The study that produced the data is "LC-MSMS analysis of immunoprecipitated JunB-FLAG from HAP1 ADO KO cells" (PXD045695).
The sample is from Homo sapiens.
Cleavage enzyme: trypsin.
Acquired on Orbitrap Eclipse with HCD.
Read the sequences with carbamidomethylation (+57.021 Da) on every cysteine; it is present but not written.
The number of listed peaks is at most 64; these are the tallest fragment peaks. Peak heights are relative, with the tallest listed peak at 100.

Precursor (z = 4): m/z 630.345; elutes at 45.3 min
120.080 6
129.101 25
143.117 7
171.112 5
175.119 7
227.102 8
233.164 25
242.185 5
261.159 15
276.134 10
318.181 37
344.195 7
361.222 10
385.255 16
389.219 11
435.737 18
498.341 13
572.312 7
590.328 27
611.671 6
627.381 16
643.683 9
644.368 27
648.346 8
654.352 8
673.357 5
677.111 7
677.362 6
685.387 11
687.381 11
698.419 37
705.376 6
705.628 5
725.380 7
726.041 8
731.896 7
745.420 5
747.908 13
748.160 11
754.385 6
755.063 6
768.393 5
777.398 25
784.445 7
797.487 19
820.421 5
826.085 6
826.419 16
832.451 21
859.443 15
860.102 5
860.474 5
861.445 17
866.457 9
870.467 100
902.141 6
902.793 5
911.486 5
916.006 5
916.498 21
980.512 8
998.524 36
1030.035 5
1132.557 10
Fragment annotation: 175.12 (y1 +R), 385.26 (y3 +PL), 498.34 (y4 +I), 627.38 (y5 +E), 698.42 (y6 +A), 797.49 (y7 +V), 832.45 (y15++), 916.50 (y17++ +PA), 643.68 (y18+++ +P), 590.33 (b5), 687.38 (b6 +P), 344.20 (b6++), 777.40 (b14++), 861.45 (b16++ +PA), 120.08 (b2-H2O++), 768.39 (b14-H2O++)
Leading candidate: KQFSVPPAPTRPSCPAVAEIPLR - 99%
Modifications: only the fixed ones; Chemical formula: C113H184N32O31S; Calculated mass: 2517.3526 Da; Explained intensity: 31%; Bond coverage: 10 of 22; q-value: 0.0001; Source protein: Kinesin-like protein KIF2C (KIF2C, Q99661)